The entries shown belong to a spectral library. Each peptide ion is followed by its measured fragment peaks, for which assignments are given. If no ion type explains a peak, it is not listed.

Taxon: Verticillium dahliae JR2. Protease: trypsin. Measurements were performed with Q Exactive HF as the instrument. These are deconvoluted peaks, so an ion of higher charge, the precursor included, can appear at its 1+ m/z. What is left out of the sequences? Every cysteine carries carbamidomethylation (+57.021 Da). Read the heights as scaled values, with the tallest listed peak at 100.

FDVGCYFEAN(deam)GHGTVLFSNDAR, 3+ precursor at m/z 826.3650
175.119,12 = y1;
187.108,8 = int(DV-CO);
195.088,5 = int(GH);
215.103,5 = int(DV);
218.060,15 = int(GC);
235.108,39 = a2;
246.156,71 = y2;
263.103,100 = b2;
277.118,7 = int(FE);
283.144,10 = int(YF-CO);
296.106,10 = int(CY-CO);
311.139,10 = int(YF);
317.128,15 = int(VGC);
324.101,9 = int(CY);
361.186,5 = y3;
362.172,11 = b3;
419.192,7 = b4;
440.182,8 = int(YFE);
471.167,6 = int(CYF);
475.227,5 = y4;
528.192,5 = int(GCYF);
562.259,29 = y5;
709.327,51 = y6;
822.412,51 = y7;
921.478,26 = y8;
1022.525,20 = y9;
1079.549,74 = y10;
1216.609,35 = y11;
1273.629,44 = y12;
1370.643,16 = y13-H2O;
1388.656,85 = y13;
1441.688,13 = y14-H2O;
1459.693,58 = y14;
1570.727,19 = y15-H2O;
1588.734,39 = y15;
1717.795,17 = y16-H2O;
1735.805,60 = y16;
1880.865,12 = y17-H2O;
1898.867,47 = y17;
2058.893,18 = y18;
2097.911,22 = y19-H2O;
2115.920,66 = y19;
2214.980,14 = y20
Est. probability: 0.98

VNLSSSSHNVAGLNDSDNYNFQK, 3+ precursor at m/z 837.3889
186.124,10 = a2;
197.092,21 = b2-NH3;
200.140,9 = int(NL-CO);
214.119,100 = b2;
228.134,12 = int(NL);
230.078,8 = int(ND);
257.162,8 = y2-H2O;
258.144,16 = y2-NH3;
275.172,13 = y2;
327.203,20 = b3;
422.241,24 = y3;
519.256,8 = y4-NH3;
536.283,33 = y4;
784.401,5 = a8;
796.366,7 = y6-NH3;
812.391,14 = b8;
813.391,40 = y6;
909.407,14 = b9-NH3;
926.434,29 = b9;
928.418,31 = y7;
997.510,17 = a10;
1008.472,9 = b10-NH3;
1015.449,53 = y8;
1025.502,28 = b10;
1096.542,28 = b11;
1113.450,7 = y9-NH3;
1130.477,51 = y9;
1136.541,9 = b12-NH3;
1140.016,7 = y21-H2O++;
1149.036,10 = y21++;
1153.559,46 = b12;
1227.491,19 = y10-NH3;
1244.516,62 = y10;
1266.638,15 = b13;
1397.602,8 = y12-NH3;
1414.622,34 = y12;
1485.656,28 = y13;
1584.726,7 = y14;
1835.821,8 = y16;
2165.948,12 = y20-H2O;
2183.958,35 = y20;
2394.047,7 = y22-NH3;
2411.078,11 = y22
Est. probability: 0.99